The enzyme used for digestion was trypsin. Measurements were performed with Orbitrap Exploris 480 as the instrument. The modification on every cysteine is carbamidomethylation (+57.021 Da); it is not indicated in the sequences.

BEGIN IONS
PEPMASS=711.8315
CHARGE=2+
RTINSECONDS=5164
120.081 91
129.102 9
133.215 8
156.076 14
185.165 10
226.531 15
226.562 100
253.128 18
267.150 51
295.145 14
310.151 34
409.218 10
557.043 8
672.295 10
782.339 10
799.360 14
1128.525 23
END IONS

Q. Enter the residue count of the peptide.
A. The peptide is 12 residues long.

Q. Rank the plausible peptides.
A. FFSEIQMMVGPH - 0.99

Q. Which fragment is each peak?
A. [(120.081, "imm F"), (267.150, "a2"), (310.151, "y3"), (1128.525, "y10"), (253.128, "y2"), (156.076, "y1"), (799.360, "y7"), (295.145, "b2"), (409.218, "y4"), (782.339, "y7-17")]